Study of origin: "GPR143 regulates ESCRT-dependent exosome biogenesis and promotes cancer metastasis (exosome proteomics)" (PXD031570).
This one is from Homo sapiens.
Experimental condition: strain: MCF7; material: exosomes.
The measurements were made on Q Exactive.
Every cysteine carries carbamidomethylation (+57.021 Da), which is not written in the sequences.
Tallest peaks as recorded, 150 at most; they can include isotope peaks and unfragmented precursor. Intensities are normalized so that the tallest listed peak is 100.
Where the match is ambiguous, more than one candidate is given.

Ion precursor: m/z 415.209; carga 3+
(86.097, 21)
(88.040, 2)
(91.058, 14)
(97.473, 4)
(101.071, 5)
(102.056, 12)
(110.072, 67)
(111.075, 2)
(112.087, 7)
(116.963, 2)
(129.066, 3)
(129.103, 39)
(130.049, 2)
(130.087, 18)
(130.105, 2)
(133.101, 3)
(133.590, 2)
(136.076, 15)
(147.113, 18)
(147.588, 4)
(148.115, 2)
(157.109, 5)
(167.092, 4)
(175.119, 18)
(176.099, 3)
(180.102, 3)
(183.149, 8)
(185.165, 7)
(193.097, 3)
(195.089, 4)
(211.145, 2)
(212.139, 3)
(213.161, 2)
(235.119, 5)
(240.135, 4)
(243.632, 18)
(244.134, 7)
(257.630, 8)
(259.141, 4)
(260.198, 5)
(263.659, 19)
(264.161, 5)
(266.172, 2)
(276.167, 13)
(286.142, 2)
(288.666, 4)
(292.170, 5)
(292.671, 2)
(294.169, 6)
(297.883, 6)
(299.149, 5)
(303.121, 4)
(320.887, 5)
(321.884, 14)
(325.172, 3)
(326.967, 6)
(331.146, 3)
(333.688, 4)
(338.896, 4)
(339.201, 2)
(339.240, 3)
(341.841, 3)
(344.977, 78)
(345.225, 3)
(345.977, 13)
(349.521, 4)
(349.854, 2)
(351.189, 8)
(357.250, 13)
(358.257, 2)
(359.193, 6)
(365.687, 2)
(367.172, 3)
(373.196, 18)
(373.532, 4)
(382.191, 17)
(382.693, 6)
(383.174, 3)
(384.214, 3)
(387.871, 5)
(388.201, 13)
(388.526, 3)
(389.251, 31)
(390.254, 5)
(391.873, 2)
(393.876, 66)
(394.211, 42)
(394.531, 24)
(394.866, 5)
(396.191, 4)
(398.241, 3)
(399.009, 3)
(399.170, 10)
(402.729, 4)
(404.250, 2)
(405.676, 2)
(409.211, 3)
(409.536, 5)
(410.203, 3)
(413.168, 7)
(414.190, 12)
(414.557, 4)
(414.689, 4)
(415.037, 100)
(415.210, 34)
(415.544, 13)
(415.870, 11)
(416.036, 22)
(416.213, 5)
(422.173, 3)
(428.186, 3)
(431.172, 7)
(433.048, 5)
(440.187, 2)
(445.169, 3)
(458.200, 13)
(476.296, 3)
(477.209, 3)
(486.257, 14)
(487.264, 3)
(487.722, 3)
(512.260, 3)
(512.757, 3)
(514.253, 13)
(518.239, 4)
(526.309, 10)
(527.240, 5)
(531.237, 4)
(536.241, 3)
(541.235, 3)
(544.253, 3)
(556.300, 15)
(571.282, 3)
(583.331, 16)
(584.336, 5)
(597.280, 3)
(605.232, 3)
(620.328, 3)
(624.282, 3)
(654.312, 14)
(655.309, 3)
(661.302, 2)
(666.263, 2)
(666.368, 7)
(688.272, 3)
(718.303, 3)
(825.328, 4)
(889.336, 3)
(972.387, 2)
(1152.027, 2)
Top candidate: RHGYM[Oxidation]GHLTR (confidence 99%)
Formula: C52H82N20O14S; Backbone bonds with an ion: 9 of 9; From protein: Serine/threonine-protein phosphatase 6 regulatory subunit 3 (PPP6R3, Q5H9R7); Residues: 454-463; Taxon: Homo sapiens; Precursor neutral mass: 1242.605 Da
Fragment matches:
m/z 86.097: immonium L/I
m/z 110.072: immonium H
m/z 111.075: immonium H M+1
m/z 112.087: immonium R-NH3
m/z 136.076: immonium Y
m/z 147.588: b2^2
m/z 157.109: y1-H2O
m/z 167.092: b3-H2O^2
m/z 175.119: y1
m/z 176.099: b3^2
m/z 257.630: b4^2
m/z 259.141: y2-NH3
m/z 263.659: y4^2
m/z 264.161: y4^2 M+1
m/z 266.172: a2
m/z 276.167: y2
m/z 292.170: y5^2
m/z 292.671: y5^2 M+1
m/z 294.169: b2
m/z 331.146: b5^2
m/z 333.688: y6-CH4SO^2
m/z 351.189: b3
m/z 365.687: y6^2
m/z 389.251: y3
m/z 390.254: y3 M+1
m/z 393.876: prec-CH4SO^3
m/z 394.211: prec-CH4SO^3 M+1
m/z 409.211: prec-H2O^3
m/z 409.536: prec-NH3^3
m/z 415.210: prec^3
m/z 415.544: prec^3 M+1
m/z 428.186: b7^2
m/z 486.257: a4
m/z 487.264: a4 M+1
m/z 512.260: y9-CH4SO^2
m/z 512.757: y9-CH4SO^2 M+1
m/z 514.253: b4
m/z 526.309: y4
m/z 544.253: y9^2
m/z 583.331: y5
m/z 584.336: y5 M+1
m/z 654.312: b6-CH4SO
m/z 655.309: b6-CH4SO M+1
m/z 666.368: y6-CH4SO
m/z 718.303: b6